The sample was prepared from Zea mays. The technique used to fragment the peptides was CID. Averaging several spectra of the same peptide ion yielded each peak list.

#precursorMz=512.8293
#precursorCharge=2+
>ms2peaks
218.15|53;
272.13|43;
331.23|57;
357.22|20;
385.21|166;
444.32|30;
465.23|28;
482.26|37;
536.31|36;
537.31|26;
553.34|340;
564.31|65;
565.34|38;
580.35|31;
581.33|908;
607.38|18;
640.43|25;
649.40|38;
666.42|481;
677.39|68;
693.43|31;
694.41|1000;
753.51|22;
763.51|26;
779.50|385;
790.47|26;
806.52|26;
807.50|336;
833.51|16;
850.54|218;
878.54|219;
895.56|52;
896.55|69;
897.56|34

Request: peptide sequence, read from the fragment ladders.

The precursor's neutral mass is 1023.644 Da, given m/z 512.8293 and charge 2+.

y series from the C-terminal end, starting value H2O + H+ (19.018):
y2 218.15: +199.13 = a gap that may be A + K (this step gives no order)
y3 331.23: +113.08 = L/I
y4 444.32: +113.09 = L/I
y6 640.43: +196.11 = a gap that may be P + V (this step gives no order)
y7 753.51: +113.08 = L/I
The last y ion falls 271.14 short of MH+, which corresponds to a gap that may be D + R (this step gives no order)

b series, read from the N-terminus, starting from a proton (1.007):
b2 272.13: +271.12 = a gap that may be D + R (this step gives no order)
b3 385.21: +113.08 = L/I
b4 482.26: +97.05 = P
b5 581.33: +99.07 = V
b6 694.41: +113.08 = L/I
b7 807.50: +113.09 = L/I
b8 878.54: +71.04 = A
End of the b ladder to MH+ - H2O: 128.10 = K

Reading, N- to C-terminus: [271.12 Da]LPVLLAK (unresolved stretches are given as masses). Mass does not tell L from I, so L stands for either.

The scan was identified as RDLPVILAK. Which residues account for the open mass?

- RD: calculated 271.128, observed 271.12
Total: 1023.644 Da calculated, 1023.644 Da from the precursor.

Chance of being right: 99%
Annotation: y2 at 218.15; b2 at 272.13; y3 at 331.23; a3 at 357.22; b3 at 385.21; y4 at 444.32; b4-NH3 at 465.23; b4 at 482.26; a5 at 553.34; b5-NH3 at 564.31; b5 at 581.33; y6 at 640.43; a6 at 666.42; b6-NH3 at 677.39; b6 at 694.41; y7 at 753.51; a7 at 779.50; b7-NH3 at 790.47; b7 at 807.50; y8-H2O at 850.54; b8 at 878.54